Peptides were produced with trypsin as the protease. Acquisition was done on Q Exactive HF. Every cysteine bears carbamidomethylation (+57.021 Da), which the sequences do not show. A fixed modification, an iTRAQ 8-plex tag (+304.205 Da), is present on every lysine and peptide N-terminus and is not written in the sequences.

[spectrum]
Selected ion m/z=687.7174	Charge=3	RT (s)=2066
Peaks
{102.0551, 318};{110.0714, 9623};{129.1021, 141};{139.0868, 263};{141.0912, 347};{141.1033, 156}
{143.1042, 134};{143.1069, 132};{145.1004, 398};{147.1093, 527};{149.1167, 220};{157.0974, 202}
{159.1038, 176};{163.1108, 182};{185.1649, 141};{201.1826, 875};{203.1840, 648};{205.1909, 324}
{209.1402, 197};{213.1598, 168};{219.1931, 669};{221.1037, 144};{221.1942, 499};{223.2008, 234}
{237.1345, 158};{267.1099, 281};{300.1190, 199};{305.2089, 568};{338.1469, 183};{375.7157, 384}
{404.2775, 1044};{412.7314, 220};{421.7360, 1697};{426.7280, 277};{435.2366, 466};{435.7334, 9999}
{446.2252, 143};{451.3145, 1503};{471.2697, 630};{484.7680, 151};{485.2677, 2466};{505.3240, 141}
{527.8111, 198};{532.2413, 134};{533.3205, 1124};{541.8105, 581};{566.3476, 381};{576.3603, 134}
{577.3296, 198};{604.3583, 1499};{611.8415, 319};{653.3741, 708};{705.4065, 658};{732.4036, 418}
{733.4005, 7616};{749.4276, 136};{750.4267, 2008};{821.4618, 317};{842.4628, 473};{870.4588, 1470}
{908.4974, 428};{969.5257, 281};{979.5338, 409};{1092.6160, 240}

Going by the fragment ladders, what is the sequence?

The uncharged mass of the precursor at m/z 687.7174 (3+) is 2060.130 Da.

y series (read from the C-terminus; start 19.018, water plus a proton):
y1 451.3145: +432.2967 = K(+304.21)
y2 566.3476: +115.0331 = D
y3 653.3741: +87.0265 = S
y4 750.4267: +97.0526 = P
y5 821.4618: +71.0351 = A
y6 908.4974: +87.0356 = S
y7 979.5338: +71.0364 = A
y8 1092.6160: +113.0822 = L/I
From the last y ion up to MH+: 968.52 = an unassigned stretch

b series, N-terminal end first, starting from the mass of a proton (1.007):
b1 404.2775: +403.2702 = V with the terminal +304.21
b2 533.3205: +129.0430 = E
b3 604.3583: +71.0378 = A
b4 733.4005: +129.0422 = E
b5 870.4588: +137.0583 = H
b6 969.5257: +99.0669 = V

Spectrum assigned to VEAEHVLASAPSDK (calc. 2060.136 Da). These steps cannot tell L from I.

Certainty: high
Fragment ions:
m/z 435.7334: b5 2+
m/z 110.0714: imm. H
m/z 733.4005: b4
m/z 485.2677: b6 2+
m/z 750.4267: y4
m/z 451.3145: y1
m/z 604.3583: b3
m/z 870.4588: b5
m/z 533.3205: b2
m/z 404.2775: b1
m/z 653.3741: y3
m/z 705.4065: a4
m/z 541.8105: b7 2+
m/z 305.2089: tag ion
m/z 842.4628: a5
m/z 908.4974: y6
m/z 979.5338: y7
m/z 375.7157: y4 2+
m/z 566.3476: y2
m/z 611.8415: b9-H2O 2+
m/z 102.0551: imm. E
m/z 821.4618: y5
m/z 267.1099: int(EH)
m/z 969.5257: b6
m/z 426.7280: b5-H2O 2+
m/z 1092.6160: y8
m/z 300.1190: int(PSD)
m/z 577.3296: b8 2+
m/z 209.1402: int(HV-CO)
m/z 338.1469: int(AEH)
m/z 213.1598: int(VL)
m/z 237.1345: int(HV)
m/z 185.1649: int(VL-CO)
m/z 505.3240: a2
m/z 576.3603: a3